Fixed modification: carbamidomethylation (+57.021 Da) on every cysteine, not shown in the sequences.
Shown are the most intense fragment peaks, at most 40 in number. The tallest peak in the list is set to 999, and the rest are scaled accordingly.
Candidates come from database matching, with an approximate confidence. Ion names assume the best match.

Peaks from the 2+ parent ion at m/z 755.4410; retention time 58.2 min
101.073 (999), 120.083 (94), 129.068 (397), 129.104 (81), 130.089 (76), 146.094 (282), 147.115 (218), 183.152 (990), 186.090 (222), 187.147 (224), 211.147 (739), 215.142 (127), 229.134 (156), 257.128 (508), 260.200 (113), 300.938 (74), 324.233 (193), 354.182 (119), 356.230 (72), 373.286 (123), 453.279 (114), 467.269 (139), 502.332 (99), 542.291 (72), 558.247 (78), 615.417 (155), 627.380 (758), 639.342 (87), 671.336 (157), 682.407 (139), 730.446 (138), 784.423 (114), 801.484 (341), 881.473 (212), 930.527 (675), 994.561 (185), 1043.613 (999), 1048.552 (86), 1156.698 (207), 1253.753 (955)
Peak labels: {"y1 +K": 147.115, "y2 +I": 260.200, "y3 +L": 373.286, "y4 +E": 502.332, "y5 +L": 615.417, "y6 +D": 730.446, "y7 +A": 801.484, "y8 +E": 930.527, "y9 +I": 1043.613, "y10 +I": 1156.698, "y11 +P": 1253.753, "y11++": 627.380, "b2 +AG": 129.068, "b3 +Q": 257.128, "b4 +P": 354.182, "b5 +I": 467.269, "y1-H2O": 129.104, "y1-NH3": 130.089, "y12-H2O++": 682.407, "a2": 101.073, "a3": 229.134, "internal-PI-CO": 183.152, "internal-GQ": 186.090, "internal-PI": 211.147, "internal-PII": 324.233, "internal-PIIE": 453.279, "internal-PIIEAD": 639.342}
Top candidate: AGQPIIEADLELIK 99%
Mods: none
Chemical formula: C68H116N16O22
Calculated monoisotopic mass: 1508.8450 Da
Precursor mass error: +14.9 ppm
Source protein: PTS glucose transporter subunit IIA (ypqE, A0A1D2KY84)
Position in protein: 111-124
Species: Brochothrix thermosphacta

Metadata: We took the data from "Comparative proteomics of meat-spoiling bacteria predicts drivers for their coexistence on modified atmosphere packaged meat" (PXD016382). Sample details: material: bacterial cells; medium: meat simulation medium; time: exponential growth phase. Protease: trypsin. Instrument: Q Exactive HF-X; fragmentation: HCD.